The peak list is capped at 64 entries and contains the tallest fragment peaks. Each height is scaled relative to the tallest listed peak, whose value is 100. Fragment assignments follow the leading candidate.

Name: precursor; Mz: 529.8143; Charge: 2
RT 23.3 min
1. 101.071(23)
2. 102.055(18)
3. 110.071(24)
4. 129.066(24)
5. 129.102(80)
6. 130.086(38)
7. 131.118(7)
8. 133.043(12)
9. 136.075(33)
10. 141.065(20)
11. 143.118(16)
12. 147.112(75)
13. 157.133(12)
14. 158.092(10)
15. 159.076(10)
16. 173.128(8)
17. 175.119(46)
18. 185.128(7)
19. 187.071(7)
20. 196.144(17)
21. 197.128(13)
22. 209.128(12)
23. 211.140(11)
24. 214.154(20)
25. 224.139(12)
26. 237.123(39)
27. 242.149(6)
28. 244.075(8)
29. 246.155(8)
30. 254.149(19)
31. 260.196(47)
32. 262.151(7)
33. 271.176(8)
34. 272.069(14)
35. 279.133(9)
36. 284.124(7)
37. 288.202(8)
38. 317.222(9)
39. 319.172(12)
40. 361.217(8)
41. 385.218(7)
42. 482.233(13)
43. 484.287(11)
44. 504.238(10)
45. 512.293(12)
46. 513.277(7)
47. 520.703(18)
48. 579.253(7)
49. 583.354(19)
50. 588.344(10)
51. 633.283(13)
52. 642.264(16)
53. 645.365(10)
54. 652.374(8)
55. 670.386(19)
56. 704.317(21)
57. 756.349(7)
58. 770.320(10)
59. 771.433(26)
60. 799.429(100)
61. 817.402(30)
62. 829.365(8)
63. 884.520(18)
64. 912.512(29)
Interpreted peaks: 147.112 is y(1), 260.196 is y(2), 385.218 is b(3), 484.287 is b(4), 583.354 is b(5), 670.386 is b(6), 799.429 is b(7), 912.512 is b(8), 129.102 is y(1)-18, 130.086 is y(1)-17, 652.374 is b(6)-18, 771.433 is a(7), 884.520 is a(8), 102.055 is E immonium
Putative peptide: RVEVVSELK (99%)
Chemical formula: C46H83N13O15 | Explained intensity: 41% | Backbone bonds with an ion: 6 of 8 | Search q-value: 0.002 | From protein: Eukaryotic translation initiation factor 3 subunit E (LOC116297784, A0A6P8I350) | Protein positions: 75-83 | Measured neutral mass: 1057.614 Da | Residues the ladder does not order: R1-E3

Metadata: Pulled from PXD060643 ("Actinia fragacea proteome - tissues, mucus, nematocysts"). The material is from Actinia fragacea. The peptides result from digestion with trypsin. The measurements were made on Q Exactive HF.